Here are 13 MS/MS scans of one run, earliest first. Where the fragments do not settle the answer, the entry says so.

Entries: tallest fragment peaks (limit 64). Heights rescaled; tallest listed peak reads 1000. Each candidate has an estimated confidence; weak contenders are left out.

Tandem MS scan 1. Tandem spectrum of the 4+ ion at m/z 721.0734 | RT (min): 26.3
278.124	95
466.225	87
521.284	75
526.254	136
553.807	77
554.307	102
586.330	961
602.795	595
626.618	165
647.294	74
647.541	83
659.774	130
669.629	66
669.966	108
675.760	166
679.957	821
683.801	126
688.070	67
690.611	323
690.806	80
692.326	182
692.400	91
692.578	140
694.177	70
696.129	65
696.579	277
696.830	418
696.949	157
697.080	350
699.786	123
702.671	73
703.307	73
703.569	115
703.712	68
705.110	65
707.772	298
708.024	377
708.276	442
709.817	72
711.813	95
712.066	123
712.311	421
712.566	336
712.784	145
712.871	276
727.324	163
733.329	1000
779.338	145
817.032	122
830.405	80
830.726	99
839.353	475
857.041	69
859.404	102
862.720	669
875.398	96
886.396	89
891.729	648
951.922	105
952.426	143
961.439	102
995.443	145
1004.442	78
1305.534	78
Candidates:
1. AHSHLAEEEGEDKEDSRPPT[+79.9663]PVSQR - 85%
Precursor error: -1.1 ppm
Observed mass: 2880.264 Da
Order not shown by the fragments: A1-H2, A6-E8, G10-D12, K13-D15, S16-T20, P21-R25
Fragment annotation: 278.124 (b3-H2O); 526.254 (y13³⁺); 553.807 (y10-H3PO4²⁺); 554.307 (y10-H3PO4²⁺ iso1); 586.330 (y5); 602.795 (y10²⁺); 626.618 (y16³⁺); 647.294 (y22⁴⁺); 647.541 (y22⁴⁺ iso1); 669.629 (y17³⁺); 669.966 (y17³⁺ iso1); 696.579 (precursor-H3PO4⁴⁺); 696.830 (precursor-H3PO4⁴⁺ iso1); 697.080 (precursor-H3PO4⁴⁺ iso2); 779.338 (y20³⁺); 817.032 (y21³⁺); 839.353 (b15²⁺); 862.720 (y22³⁺); 875.398 (b8); 891.729 (y23³⁺); 1004.442 (b9); 1305.534 (b12)

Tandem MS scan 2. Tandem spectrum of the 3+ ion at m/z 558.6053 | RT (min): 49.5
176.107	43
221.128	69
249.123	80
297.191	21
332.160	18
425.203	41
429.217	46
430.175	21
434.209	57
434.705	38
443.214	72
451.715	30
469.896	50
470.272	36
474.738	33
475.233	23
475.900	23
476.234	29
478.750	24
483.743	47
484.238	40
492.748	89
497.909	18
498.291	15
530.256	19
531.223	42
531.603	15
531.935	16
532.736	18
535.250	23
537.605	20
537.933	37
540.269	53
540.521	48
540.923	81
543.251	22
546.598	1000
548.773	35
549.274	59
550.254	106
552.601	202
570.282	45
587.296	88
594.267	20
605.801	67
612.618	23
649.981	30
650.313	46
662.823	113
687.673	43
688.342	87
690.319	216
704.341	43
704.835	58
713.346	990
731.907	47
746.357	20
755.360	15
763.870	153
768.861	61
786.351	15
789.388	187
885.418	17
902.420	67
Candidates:
1. FTTNANHVVFNGAGN[-17.0265]K - 60%
2. FTTNANHVVFN[-17.0265]GAGNK - 10%
Observed mass: 1672.794 Da
Fragment annotation (first sequence): 221.128 (a2); 249.123 (b2); 332.160 (b3-H2O); 434.209 (b8-H2O²⁺); 434.705 (b8-NH3²⁺); 443.214 (b8²⁺); 475.900 (y14³⁺); 476.234 (y14³⁺ iso1); 483.743 (b9-H2O²⁺); 484.238 (b9-NH3²⁺); 492.748 (b9²⁺); 535.250 (b5); 543.251 (y6); 552.601 (precursor-H2O³⁺); 570.282 (y11²⁺); 605.801 (y12²⁺); 662.823 (y13²⁺); 690.319 (y7); 704.341 (y14-H2O²⁺); 704.835 (y14-NH3²⁺); 713.346 (y14²⁺); 763.870 (y15²⁺); 786.351 (b7); 789.388 (y8); 885.418 (b8)

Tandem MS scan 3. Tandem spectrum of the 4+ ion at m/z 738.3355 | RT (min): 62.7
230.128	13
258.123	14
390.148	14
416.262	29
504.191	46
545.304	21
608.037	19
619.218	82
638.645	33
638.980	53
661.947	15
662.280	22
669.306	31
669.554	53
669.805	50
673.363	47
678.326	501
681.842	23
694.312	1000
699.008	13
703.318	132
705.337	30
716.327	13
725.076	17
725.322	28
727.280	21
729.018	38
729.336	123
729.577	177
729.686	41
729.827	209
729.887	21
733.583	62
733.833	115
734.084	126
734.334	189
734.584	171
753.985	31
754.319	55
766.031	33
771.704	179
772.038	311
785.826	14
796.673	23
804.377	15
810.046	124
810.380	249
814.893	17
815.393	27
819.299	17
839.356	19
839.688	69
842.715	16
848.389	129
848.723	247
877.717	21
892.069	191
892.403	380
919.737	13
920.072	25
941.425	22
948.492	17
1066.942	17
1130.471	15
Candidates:
1. QFMDDQAAEREHEREEFQQEIQR at M+1 - 99%
Observed mass: 2949.313 Da (M+1 peak)
Order not shown by the fragments: Q1-F2, A8-E9, R10-E11, H12-E13, R14-E16, F17-Q18, I21-R23
Fragment annotation: 258.123 (b2-H2O); 390.148 (b3-NH3); 416.262 (y3); 504.191 (b4-H2O); 545.304 (y4); 619.218 (b5-H2O); 638.645 (y14³⁺); 638.980 (y14³⁺ iso1); 669.306 (y21⁴⁺); 669.554 (y21⁴⁺ iso1); 669.805 (y21⁴⁺ iso2); 673.363 (y5); 681.842 (y10²⁺); 705.337 (y16³⁺); 729.018 (y17³⁺); 733.583 (precursor-H2O⁴⁺); 733.833 (precursor-NH3⁴⁺); 734.084 (precursor-NH3⁴⁺ iso1); 734.334 (precursor-NH3⁴⁺ iso2); 734.584 (precursor-NH3⁴⁺ iso3); 771.704 (y18³⁺); 772.038 (y18³⁺ iso1); 810.046 (y19³⁺); 810.380 (y19³⁺ iso1); 814.893 (y12²⁺); 815.393 (y12²⁺ iso1); 819.299 (b7-NH3); 848.389 (y20³⁺); 848.723 (y20³⁺ iso1); 892.069 (y21³⁺); 892.403 (y21³⁺ iso1); 948.492 (y7); 1130.471 (b18-NH3²⁺)

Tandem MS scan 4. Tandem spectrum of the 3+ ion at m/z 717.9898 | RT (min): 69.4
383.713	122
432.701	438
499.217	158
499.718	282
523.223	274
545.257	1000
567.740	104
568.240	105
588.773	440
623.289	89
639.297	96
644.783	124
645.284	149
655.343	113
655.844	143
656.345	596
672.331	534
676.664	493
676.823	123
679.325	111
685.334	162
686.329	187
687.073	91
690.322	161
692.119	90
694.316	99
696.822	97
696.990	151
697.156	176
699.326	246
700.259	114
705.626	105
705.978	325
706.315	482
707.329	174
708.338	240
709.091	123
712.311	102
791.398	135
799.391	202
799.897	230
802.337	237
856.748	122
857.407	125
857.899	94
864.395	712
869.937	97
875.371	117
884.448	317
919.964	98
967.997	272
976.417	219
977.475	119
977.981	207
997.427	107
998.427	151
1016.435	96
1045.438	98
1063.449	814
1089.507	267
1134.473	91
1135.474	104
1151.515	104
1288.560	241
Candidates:
1. NPQM[+15.9949]PQYTSPQPGSALS[+79.9663]PR - 65%
2. NPQMP[+15.9949]QYTSPQPGSALS[+79.9663]PR - 5%
Observed mass: 2150.948 Da
Fragment annotation (first sequence): 383.713 (y8-H3PO4²⁺); 432.701 (y8²⁺); 545.257 (y10²⁺); 588.773 (y11²⁺); 623.289 (y5); 639.297 (y12²⁺); 685.334 (precursor-H3PO4³⁺); 712.311 (b6); 864.395 (y8); 875.371 (b7); 976.417 (b8); 1045.438 (b9-H2O); 1063.449 (b9); 1089.507 (y10); 1288.560 (b11)

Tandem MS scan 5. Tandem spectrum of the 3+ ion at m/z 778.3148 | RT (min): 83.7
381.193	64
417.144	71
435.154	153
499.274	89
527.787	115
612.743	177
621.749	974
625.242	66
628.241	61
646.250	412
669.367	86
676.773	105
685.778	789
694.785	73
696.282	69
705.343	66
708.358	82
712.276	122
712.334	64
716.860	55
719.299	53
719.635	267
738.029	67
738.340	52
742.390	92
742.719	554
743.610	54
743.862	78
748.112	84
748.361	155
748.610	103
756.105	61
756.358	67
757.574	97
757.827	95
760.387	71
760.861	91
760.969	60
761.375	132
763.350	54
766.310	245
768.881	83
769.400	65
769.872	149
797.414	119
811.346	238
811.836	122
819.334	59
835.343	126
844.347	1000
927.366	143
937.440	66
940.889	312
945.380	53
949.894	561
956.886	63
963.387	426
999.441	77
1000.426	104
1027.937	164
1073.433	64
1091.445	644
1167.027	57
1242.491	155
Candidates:
1. N[+0.9840]SMTPNPGYQPSMNTSDM[+15.9949]MGR - 50%
2. N[+0.9840]SMTPNPGYQPSMNTSDMM[+15.9949]GR - 40%
Observed mass: 2331.923 Da
Fragment annotation (first sequence): 417.144 (b4-H2O); 435.154 (b4); 612.743 (y11-H2O²⁺); 621.749 (y11²⁺); 625.242 (y5); 628.241 (b6-H2O); 646.250 (b6); 676.773 (y12-H2O²⁺); 685.778 (y12²⁺); 712.276 (y6); 835.343 (y15-H2O²⁺); 844.347 (y15²⁺); 927.366 (y8); 940.889 (y17-H2O²⁺); 945.380 (b9-H2O); 949.894 (y17²⁺); 963.387 (b9); 1000.426 (y18²⁺); 1073.433 (b10-H2O); 1091.445 (b10); 1242.491 (y11)

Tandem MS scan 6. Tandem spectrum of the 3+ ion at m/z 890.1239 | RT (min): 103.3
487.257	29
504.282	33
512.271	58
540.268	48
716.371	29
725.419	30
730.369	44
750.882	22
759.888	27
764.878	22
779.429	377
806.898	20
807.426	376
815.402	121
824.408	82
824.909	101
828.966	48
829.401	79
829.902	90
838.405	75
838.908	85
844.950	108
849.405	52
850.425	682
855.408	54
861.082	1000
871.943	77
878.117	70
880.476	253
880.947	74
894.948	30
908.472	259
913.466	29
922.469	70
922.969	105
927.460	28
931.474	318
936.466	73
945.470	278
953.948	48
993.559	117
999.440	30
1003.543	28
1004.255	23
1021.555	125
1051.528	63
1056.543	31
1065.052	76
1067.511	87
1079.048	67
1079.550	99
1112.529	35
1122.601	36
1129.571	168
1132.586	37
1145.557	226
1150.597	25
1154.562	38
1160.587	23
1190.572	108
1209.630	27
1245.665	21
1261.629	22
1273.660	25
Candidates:
1. TFTVTEKPEVIDASELT[+27.9949]PAVTTYK - 25%
2. TFTVTEKPEVIDASELTPAVTTYK[+27.9949] - 10%
Observed mass: 2667.350 Da
Fragment annotation (first sequence): 512.271 (y4); 716.371 (b13²⁺); 750.882 (b14-H2O²⁺); 759.888 (b14²⁺); 779.429 (y7); 807.426 (b7); 815.402 (b15-H2O²⁺); 824.408 (b15²⁺); 824.909 (b15²⁺ iso1); 871.943 (b16-H2O²⁺); 880.947 (b16²⁺); 908.472 (y8); 922.469 (y17-H2O²⁺); 922.969 (y17-NH3²⁺); 931.474 (y17²⁺); 936.466 (b17-H2O²⁺); 945.470 (b17²⁺); 1003.543 (y9-H2O); 1021.555 (y9); 1051.528 (y19-NH3²⁺); 1079.048 (b20²⁺); 1079.550 (b20²⁺ iso1); 1129.571 (b21²⁺); 1132.586 (b10); 1150.597 (y10); 1245.665 (b11); 1261.629 (b23²⁺)

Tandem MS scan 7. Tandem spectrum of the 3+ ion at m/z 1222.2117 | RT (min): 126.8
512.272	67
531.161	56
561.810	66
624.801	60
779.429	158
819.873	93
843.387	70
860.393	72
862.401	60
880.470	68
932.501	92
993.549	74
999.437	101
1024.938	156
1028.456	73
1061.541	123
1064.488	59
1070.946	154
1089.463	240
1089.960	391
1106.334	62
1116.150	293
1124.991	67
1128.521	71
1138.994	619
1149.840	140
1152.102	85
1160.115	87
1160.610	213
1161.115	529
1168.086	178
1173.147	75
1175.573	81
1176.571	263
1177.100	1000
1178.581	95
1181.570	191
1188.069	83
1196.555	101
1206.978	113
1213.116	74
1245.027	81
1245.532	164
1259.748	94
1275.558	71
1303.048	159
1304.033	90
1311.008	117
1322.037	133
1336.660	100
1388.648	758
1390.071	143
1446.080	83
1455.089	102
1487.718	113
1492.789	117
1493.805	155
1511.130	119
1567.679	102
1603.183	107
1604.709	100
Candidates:
1. AFLQAILEHEEQDEEEDEVPDDETVNQMIAR and a sodium ion in place of a proton (+21.982 Da), position not fixed by the fragments - 40%
Observed mass: 3663.613 Da
Fragment annotation: 819.873 (y14²⁺); 932.501 (y8); 1061.541 (y9); 1070.946 (y18²⁺); 1089.463 (b18²⁺); 1089.960 (b18²⁺ iso1); 1138.994 (b19²⁺); 1176.571 (y10); 1245.027 (b21²⁺); 1245.532 (b21²⁺ iso1); 1388.648 (y12); 1390.071 (y23²⁺); 1446.080 (y24-NH3²⁺); 1487.718 (y13); 1511.130 (y25²⁺); 1567.679 (y26²⁺); 1603.183 (y27²⁺)

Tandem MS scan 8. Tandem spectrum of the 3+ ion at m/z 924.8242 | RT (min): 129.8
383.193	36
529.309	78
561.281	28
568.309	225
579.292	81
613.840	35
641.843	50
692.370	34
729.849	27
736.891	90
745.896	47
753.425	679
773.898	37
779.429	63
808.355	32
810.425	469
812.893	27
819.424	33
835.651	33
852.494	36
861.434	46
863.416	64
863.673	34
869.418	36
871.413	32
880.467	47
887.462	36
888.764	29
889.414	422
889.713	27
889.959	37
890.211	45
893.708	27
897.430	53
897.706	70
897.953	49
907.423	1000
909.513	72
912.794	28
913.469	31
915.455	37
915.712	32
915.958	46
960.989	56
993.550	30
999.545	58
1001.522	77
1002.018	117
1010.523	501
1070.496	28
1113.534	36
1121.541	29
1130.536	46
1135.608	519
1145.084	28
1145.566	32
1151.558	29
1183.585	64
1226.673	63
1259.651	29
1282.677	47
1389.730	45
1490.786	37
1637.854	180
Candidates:
1. LVTAVSNNTVQVYTFPEGVPD[-18.0106]GILTR - 20%
2. LVTAVSNNTVQVYTFPEGVPDGILT[-18.0106]R - 15%
Observed mass: 2771.451 Da
Fragment annotation (first sequence): 383.193 (int PEGV); 568.309 (y11²⁺); 641.843 (y12²⁺); 692.370 (y13²⁺); 753.425 (y7); 773.898 (y14²⁺); 852.494 (y8); 887.462 (y16²⁺); 909.513 (y9); 999.545 (b10); 1135.608 (y11); 1145.084 (y21²⁺); 1226.673 (b12); 1282.677 (y12); 1389.730 (b13); 1490.786 (b14); 1637.854 (b15)

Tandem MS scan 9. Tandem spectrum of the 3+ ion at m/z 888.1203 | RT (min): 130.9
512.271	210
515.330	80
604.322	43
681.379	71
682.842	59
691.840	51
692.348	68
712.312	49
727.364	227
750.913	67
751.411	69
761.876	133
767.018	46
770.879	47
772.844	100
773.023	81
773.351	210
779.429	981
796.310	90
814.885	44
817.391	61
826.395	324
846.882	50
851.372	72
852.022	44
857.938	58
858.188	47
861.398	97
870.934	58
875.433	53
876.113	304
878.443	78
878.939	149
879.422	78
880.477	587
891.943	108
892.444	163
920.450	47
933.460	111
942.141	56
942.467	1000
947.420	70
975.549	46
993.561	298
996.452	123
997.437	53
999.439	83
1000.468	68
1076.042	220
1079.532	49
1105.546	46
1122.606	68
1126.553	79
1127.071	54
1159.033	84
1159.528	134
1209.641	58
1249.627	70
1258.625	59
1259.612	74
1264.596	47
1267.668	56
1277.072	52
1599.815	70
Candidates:
1. TFTVTEKPEVIDASELTPAVTTYK with a sodium ion in place of a proton (+21.982 Da); the site is not settled - 40%
Observed mass: 2661.339 Da
Fragment annotation: 512.271 (y4); 682.842 (b12-H2O²⁺); 691.840 (b12²⁺); 692.348 (b12²⁺ iso1); 727.364 (b13²⁺); 761.876 (b14-H2O²⁺); 770.879 (b14²⁺); 779.429 (y7); 826.395 (b15-H2O²⁺); 880.477 (y8); 891.943 (b16²⁺); 892.444 (b16²⁺ iso1); 933.460 (b17-H2O²⁺); 942.467 (b17²⁺); 975.549 (y9-H2O); 993.561 (y9); 1076.042 (b20²⁺); 1122.606 (y10); 1209.641 (y11); 1258.625 (b23²⁺)

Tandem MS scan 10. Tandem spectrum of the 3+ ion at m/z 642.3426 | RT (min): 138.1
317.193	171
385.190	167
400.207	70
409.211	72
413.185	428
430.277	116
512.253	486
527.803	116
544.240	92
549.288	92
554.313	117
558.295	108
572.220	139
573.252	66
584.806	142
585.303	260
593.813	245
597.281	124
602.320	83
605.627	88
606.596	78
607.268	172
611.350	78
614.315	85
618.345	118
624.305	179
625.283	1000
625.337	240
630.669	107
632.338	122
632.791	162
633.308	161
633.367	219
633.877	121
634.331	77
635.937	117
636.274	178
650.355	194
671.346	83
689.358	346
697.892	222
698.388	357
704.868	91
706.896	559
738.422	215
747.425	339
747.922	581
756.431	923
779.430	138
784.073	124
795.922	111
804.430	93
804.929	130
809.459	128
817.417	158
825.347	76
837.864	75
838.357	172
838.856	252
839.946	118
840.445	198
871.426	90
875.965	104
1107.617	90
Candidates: no reliable match
Observed mass: 1924.006 Da

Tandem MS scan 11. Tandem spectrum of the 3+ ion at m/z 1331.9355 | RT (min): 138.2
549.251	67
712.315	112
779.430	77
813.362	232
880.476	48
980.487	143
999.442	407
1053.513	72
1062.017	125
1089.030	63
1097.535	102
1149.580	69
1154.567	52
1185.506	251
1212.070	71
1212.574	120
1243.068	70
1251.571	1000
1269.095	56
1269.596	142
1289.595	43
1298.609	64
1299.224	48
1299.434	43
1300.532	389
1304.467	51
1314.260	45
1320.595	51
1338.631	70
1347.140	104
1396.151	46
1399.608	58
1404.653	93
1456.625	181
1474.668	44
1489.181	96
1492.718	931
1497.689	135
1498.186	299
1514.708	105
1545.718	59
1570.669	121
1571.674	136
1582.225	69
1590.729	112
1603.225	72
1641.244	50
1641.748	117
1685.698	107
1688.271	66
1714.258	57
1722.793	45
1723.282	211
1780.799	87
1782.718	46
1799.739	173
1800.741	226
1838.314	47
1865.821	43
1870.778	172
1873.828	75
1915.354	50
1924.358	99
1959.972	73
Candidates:
1. GETTTEAVDAATAEKVFKQ[-17.0265]YANDNGVDGEWTYDDATK - 40%
Observed mass: 3992.785 Da
Fragment annotation: 549.251 (y5); 712.315 (y6); 813.362 (y7); 999.442 (y8); 1053.513 (b20-H2O²⁺); 1089.030 (b21-H2O²⁺); 1185.506 (y10); 1212.574 (b23²⁺); 1269.596 (b24²⁺); 1289.595 (b25-NH3²⁺); 1300.532 (y11); 1338.631 (b26-H2O²⁺); 1396.151 (b27-H2O²⁺); 1399.608 (y12); 1456.625 (y13); 1474.668 (y26²⁺); 1489.181 (b29-H2O²⁺); 1498.186 (b29²⁺); 1545.718 (y28²⁺); 1570.669 (y14); 1571.674 (y14 iso1); 1582.225 (b30-H2O²⁺); 1603.225 (y29²⁺); 1641.748 (b31²⁺); 1685.698 (y15); 1688.271 (y31²⁺); 1714.258 (b32-H2O²⁺); 1723.282 (b32²⁺); 1780.799 (b33²⁺); 1782.718 (y16-NH3); 1799.739 (y16); 1800.741 (y16 iso1); 1838.314 (b34²⁺); 1870.778 (y17); 1873.828 (b35²⁺); 1915.354 (b36-H2O²⁺); 1924.358 (b36²⁺)

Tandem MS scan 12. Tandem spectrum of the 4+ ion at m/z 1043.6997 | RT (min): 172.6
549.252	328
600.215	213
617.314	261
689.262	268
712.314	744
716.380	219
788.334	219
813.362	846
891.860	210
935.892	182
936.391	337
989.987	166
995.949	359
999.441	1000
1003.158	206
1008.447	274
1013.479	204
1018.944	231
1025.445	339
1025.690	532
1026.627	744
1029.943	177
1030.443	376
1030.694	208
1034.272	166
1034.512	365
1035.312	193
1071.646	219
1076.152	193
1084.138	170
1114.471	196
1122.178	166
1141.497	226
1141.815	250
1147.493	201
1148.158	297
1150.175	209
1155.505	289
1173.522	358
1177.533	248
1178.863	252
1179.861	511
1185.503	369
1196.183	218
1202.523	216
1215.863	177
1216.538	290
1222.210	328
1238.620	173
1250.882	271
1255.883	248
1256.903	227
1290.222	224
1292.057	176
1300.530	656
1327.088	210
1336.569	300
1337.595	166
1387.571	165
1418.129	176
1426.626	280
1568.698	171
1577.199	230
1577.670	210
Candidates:
1. GETTT[+79.9663]EAVDAAT[+79.9663]AEKVFKQYANDNGVDGEWTYDDATK at M+1 - 10%
2. GETT[+79.9663]T[+79.9663]EAVDAATAEKVFKQYANDNGVDGEWTYDDATK at M+1 - 10%
3. GETT[+79.9663]TEAVDAAT[+79.9663]AEKVFKQYANDNGVDGEWTYDDATK at M+1 - 10%
4. GET[+79.9663]TT[+79.9663]EAVDAATAEKVFKQYANDNGVDGEWTYDDATK at M+1 - 5%
Observed mass: 4170.770 Da (M+1 peak)
Fragment annotation (first sequence): 549.252 (y5); 712.314 (y6); 813.362 (y7); 891.860 (y16-NH3²⁺); 935.892 (y17²⁺); 936.391 (y17²⁺ iso1); 999.441 (y8); 1018.944 (precursor-H3PO4⁴⁺); 1185.503 (y10); 1300.530 (y11); 1337.595 (b25-H3PO4²⁺)

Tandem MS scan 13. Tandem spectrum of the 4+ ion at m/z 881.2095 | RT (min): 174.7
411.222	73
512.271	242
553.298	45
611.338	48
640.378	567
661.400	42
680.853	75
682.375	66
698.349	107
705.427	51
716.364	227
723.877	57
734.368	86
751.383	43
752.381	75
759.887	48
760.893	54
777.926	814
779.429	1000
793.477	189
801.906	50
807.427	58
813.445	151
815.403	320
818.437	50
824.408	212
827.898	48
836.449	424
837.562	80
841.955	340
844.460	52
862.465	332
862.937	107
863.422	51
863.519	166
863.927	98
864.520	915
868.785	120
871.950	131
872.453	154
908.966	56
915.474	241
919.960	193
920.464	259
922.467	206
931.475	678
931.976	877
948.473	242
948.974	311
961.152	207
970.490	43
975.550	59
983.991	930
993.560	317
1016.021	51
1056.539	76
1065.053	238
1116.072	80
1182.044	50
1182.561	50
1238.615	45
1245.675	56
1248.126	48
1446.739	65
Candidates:
1. GAGGFPLPPLS[+79.9663]PGGGAVAAALGAPPPPAGPGMLPSPALR at M+1 - 55%
Observed mass: 3520.809 Da (M+1 peak)
Fragment annotation: 640.378 (y6); 777.926 (y16²⁺); 813.445 (y17²⁺); 841.955 (y18²⁺); 1245.675 (y13-H2O)

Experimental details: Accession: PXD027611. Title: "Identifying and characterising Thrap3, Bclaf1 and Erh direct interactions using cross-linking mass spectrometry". The sample was obtained from Mus musculus. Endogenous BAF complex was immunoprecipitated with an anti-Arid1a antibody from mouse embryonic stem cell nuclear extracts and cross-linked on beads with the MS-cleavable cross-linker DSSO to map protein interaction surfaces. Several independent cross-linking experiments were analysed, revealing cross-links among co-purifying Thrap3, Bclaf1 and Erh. Conditions of this sample: strain: mouse embryonic stem cells; material: nuclear extract; treatment: DSSO cross-linking; extract: anti-ARID1A immunoprecipitation, high-pH reversed-phase fractionated. Proteins were proteolysed with trypsin. Acquisition details: instrument Orbitrap Fusion Lumos, fragmentation CID.